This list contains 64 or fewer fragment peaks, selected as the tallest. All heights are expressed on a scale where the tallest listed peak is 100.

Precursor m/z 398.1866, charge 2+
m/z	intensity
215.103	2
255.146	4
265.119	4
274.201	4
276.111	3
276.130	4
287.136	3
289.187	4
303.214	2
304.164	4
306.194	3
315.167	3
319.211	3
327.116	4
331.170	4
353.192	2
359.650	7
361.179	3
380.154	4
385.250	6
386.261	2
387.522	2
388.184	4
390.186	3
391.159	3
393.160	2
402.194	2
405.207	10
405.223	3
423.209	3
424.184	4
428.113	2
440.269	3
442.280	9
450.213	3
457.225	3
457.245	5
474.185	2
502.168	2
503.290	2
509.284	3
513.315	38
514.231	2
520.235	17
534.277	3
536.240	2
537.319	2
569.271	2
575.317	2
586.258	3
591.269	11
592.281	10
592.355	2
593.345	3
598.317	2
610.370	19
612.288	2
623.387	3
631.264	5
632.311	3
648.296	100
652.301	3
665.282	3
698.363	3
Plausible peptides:
1. FGADTER (confidence 99%)
Modifications: none
Calculated monoisotopic mass: 794.3559 Da
Precursor mass error: +3.5 ppm
Explained intensity: 42%
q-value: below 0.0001
Annotated peaks:
  304.16 y2 +ER
  405.21 y3 +T
  520.24 y4 +D
  591.27 y5 +A
  648.30 y6 +G
  276.13 b3 +FGA
  391.16 b4 +D
  287.14 y2-NH3
  388.18 y3-NH3
  631.26 y6-NH3

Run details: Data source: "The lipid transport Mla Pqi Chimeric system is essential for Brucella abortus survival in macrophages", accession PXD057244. The sample was taken from Brucella abortus. The sample: material: cell lysate; extract: Strep-tag affinity pull-down of MpcA (MagStrep XT beads). Proteins were cut into peptides with trypsin. The peptides were measured on timsTOF Pro.